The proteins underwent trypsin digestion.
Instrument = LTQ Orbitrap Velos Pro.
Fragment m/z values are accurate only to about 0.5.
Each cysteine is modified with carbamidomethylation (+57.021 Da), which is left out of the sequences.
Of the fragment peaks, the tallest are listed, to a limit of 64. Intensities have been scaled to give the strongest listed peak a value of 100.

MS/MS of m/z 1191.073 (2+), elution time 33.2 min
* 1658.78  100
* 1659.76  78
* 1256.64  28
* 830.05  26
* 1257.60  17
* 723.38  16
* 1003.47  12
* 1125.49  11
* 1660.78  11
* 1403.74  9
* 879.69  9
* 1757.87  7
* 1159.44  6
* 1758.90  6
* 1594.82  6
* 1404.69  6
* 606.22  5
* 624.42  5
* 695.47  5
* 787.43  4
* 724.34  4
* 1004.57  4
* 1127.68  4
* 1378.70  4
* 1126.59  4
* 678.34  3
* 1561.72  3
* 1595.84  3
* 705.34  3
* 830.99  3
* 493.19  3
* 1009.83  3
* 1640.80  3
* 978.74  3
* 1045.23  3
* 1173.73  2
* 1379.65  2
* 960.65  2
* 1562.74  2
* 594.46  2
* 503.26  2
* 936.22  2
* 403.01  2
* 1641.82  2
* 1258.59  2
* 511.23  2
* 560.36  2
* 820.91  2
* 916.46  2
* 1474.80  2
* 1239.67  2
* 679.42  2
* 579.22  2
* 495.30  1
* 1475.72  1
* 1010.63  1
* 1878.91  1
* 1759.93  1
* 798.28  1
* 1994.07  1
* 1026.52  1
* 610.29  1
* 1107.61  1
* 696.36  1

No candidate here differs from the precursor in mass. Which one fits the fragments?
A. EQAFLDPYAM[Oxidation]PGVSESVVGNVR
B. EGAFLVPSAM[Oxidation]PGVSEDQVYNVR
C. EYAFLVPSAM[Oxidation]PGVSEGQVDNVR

C, peptide EYAFLVPSAM[Oxidation]PGVSEGQVDNVR. Matched fragment ions of the b and y series: 4 for A, 3 for B and 26 for C.

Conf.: near certain
Fragment ions:
ion	m/z
b4-H2O	493.19
y4	503.26
b4	511.23
b5-H2O	606.22
b5	624.42
a6	695.47
b6-H2O	705.34
b6	723.38
b6 isotope	724.34
y7	787.43
y16++	830.05
y17++	879.69
y8	916.46
b9-H2O	960.65
y9	1003.47
y9 isotope	1004.57
y20++	1045.23
b10	1125.49
y12	1256.64
y12 isotope	1257.60
b13	1378.70
b13 isotope	1379.65
y13	1403.74
y13 isotope	1404.69
y15	1561.72
y15 isotope	1562.74
b15	1594.82
b15 isotope	1595.84
y16-H2O	1640.80
y16	1658.78
y16 isotope	1659.76
y17	1757.87
y17 isotope	1758.90
b18	1878.91